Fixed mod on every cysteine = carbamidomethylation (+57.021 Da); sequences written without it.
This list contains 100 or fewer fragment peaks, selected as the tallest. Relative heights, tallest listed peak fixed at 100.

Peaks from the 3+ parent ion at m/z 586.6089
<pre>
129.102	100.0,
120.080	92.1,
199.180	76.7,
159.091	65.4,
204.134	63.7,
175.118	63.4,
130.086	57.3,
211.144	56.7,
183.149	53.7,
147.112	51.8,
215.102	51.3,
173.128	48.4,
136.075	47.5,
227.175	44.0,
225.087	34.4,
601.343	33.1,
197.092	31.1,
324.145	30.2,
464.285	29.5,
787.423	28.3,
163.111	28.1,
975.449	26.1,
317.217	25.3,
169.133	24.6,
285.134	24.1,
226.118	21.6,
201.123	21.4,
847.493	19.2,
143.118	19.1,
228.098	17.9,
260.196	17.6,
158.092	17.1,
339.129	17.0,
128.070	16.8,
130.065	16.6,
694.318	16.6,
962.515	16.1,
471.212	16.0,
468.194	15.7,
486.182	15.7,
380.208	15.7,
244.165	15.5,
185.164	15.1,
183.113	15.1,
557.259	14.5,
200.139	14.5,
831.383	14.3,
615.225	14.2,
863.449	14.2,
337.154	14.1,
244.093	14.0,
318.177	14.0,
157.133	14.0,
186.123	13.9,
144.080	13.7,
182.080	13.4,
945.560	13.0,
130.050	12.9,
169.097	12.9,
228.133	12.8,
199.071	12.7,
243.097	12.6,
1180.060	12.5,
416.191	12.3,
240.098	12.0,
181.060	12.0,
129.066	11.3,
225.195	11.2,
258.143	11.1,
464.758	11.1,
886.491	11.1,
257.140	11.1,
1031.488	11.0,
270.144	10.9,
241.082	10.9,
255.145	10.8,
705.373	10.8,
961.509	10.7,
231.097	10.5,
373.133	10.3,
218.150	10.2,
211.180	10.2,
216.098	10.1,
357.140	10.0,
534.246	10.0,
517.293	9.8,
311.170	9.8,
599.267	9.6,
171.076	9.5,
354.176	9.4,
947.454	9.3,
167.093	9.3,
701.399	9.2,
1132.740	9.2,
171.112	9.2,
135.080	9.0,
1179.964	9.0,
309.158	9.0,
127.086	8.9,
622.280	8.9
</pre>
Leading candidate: [+26.0157]-ESNEEEQVWHFLGK (85%); or none of these (15%)
Modified residues: an acetaldehyde adduct on the N-terminus; Precursor mass error: -0.5 ppm; Intensity explained: 36%; Bond coverage: 11 of 13; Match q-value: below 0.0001
Fragment assignments: 147.112 -> y1 +K | 204.134 -> y2 +G | 317.217 -> y3 +L | 464.285 -> y4 +F | 601.343 -> y5 +H | 787.423 -> y6 +W | 886.491 -> y7 +V | 243.097 -> b2 +[+26.0157]-ES | 357.140 -> b3 +N | 486.182 -> b4 +E | 615.225 -> b5 +E | 129.102 -> y1-18 | 130.086 -> y1-17 | 186.123 -> y2-18 | 225.087 -> b2-18 | 339.129 -> b3-18 | 128.070 -> a1 | 215.102 -> a2 | 373.133 -> internal-NEE | 471.212 -> internal-WHF | 120.080 -> imm(F) | 159.091 -> imm(W)

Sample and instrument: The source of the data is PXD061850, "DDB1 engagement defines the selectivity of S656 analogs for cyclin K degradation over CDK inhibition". Sampled organism(s): Homo sapiens. Conditions of this sample: strain: OCI-AML5; material: cells. Digestion: trypsin. The spectra come from Q Exactive HF, and fragmentation was by HCD.